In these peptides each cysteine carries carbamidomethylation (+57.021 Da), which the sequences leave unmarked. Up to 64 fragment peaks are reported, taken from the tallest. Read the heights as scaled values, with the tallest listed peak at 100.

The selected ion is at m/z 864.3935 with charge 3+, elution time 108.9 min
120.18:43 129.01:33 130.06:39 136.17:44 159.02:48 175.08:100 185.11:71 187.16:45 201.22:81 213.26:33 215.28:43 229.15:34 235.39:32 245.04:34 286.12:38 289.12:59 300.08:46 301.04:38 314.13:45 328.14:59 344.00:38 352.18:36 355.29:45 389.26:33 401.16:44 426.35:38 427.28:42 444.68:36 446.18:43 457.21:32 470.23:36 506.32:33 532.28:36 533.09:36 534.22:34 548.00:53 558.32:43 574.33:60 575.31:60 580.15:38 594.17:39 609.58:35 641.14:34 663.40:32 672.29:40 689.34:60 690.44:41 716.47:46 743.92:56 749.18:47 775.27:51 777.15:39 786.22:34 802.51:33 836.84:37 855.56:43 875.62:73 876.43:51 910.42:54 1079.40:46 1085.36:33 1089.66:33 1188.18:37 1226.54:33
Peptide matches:
* LVDEFGINTDNM(ox)FGFWDWVGGR, probability 0.99
Modifications: oxidation on M12; Elemental formula: C119H163N29O35S; Monoisotopic mass: 2590.1587 Da; Mass error: -0.0 ppm; Intensity explained: 23%; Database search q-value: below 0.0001; Source protein: Glucose-6-phosphate isomerase (pgi, A0R3N9); Organism: Mycolicibacterium smegmatis; Neutral mass: 2590.159 Da
Explained peaks: 120.18 Imm-F; 159.02 Imm-W; 175.08 y1; 185.11 a2; 289.12 y3; 300.08 a3; 328.14 b3; 457.21 b4; 574.33 y5; 689.34 y6; 1079.40 y9; 1226.54 y10

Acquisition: Sample organism: Mycolicibacterium smegmatis. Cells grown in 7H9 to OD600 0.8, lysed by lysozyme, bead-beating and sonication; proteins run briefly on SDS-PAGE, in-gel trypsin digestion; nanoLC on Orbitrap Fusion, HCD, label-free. Conditions of this sample: material: whole cells; medium: Middlebrook 7H9; time: mid-exponential phase (OD600 0.8); genotype: nagA deletion mutant. Proteolysis was carried out with trypsin. Acquisition was done on Orbitrap Fusion. Low-resolution MS/MS; allow 0.5 m/z on fragment masses.